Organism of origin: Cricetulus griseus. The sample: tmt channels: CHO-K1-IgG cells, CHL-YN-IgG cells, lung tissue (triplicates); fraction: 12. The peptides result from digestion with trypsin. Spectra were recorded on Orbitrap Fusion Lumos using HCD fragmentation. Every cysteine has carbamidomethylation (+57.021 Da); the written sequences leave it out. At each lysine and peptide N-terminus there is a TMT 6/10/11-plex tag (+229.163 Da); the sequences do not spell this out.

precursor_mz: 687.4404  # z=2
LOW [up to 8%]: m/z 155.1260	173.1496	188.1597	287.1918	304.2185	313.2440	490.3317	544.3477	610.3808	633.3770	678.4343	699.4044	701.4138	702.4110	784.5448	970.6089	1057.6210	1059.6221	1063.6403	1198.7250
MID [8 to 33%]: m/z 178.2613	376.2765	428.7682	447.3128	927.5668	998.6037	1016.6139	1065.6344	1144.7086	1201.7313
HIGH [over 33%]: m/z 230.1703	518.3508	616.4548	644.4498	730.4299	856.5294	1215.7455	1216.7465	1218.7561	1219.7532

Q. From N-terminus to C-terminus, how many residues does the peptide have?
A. Number of residues: 7.

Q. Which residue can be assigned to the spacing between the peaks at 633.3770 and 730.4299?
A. The spacing of 97.0529 matches proline (P), whose residue mass is 97.0528.

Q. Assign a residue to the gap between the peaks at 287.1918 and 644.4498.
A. Taking the difference yields 357.2580, in agreement with lysine (K) with a TMT 6/10/11-plex tag, residue mass 357.2579.

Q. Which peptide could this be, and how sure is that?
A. GKPDAAK
How sure: 0.99
Close rivals: none in contention

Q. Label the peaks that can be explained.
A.
230.1703 → tag ion
287.1918 → b(1)
376.2765 → y(1)
428.7682 → b(4)^2+
447.3128 → y(2)
518.3508 → y(3)
544.3477 → y(6)^2+
616.4548 → a(2)
633.3770 → y(4)
644.4498 → b(2)
678.4343 → prec-18^2+
730.4299 → y(5)
856.5294 → b(4)
927.5668 → b(5)
970.6089 → a(6)
998.6037 → b(6)